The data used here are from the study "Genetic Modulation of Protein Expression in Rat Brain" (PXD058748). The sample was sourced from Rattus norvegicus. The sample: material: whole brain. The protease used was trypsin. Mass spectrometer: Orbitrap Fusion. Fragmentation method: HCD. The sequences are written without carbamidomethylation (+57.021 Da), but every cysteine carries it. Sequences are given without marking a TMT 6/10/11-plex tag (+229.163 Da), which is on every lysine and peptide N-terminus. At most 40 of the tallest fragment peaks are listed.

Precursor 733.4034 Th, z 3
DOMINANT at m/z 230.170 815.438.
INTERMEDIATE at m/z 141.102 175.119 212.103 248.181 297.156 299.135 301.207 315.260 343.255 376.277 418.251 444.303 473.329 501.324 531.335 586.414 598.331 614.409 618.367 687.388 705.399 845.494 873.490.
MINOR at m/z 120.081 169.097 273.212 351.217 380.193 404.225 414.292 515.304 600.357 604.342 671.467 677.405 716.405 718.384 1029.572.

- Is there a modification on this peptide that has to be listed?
  No, none.

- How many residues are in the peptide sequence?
  19 residues in total.

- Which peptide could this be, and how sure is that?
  {"STLSSPAPAQTLPNSITQR": 0.99}

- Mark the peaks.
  {"y1": 175.119, "tag ion": 230.170, "int(PAQ)": 297.156, "int(PNS)": 299.135, "y3": 404.225, "b2": 418.251, "b3": 531.335, "b4-H2O": 600.357, "y5": 604.342, "b4": 618.367, "a5": 677.405, "b5-H2O": 687.388, "b5": 705.399, "y6": 718.384, "y7": 815.438, "a7": 845.494, "b7": 873.490, "y9": 1029.572}

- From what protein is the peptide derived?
  Treacher Collins Franceschetti syndrome 1, homolog (Predicted), isoform CRA_a (Tcof1_predicted, A6IXE0), residues 1161 to 1179; it is shared, with other genes numbering 1.